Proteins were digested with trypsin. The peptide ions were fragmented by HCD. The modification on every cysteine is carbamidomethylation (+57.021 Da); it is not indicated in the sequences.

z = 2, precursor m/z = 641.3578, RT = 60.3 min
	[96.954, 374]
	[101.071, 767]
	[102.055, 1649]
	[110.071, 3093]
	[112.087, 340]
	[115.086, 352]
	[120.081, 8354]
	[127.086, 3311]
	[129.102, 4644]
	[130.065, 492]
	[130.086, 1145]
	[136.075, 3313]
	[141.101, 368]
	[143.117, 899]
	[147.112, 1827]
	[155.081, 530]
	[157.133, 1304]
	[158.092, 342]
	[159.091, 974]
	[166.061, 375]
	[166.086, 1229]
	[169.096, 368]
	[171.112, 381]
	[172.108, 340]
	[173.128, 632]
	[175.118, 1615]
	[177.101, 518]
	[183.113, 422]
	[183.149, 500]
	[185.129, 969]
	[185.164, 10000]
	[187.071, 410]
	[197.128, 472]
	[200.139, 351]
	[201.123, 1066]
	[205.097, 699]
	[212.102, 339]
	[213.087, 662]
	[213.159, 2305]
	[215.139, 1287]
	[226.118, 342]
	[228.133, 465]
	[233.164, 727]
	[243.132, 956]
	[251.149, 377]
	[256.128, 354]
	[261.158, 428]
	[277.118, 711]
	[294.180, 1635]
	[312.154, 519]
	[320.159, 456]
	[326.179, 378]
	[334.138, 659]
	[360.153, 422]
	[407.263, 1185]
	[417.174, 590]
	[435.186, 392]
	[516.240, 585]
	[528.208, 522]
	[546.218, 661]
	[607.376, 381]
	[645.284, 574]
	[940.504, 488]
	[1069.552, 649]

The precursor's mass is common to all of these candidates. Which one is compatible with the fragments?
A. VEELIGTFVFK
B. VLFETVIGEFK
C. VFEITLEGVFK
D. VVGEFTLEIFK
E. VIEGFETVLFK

E

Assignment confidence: 99%
Peak labels: imm(E) (102.055); imm(F) (120.081); y1-H2O (129.102); y1-NH3 (130.086); y1 (147.112); a2 (185.164); b2 (213.159); y2 (294.180); int(EGF) (334.138); y3 (407.263); int(GFET) (435.186); y5 (607.376); y8 (940.504); y9 (1069.552)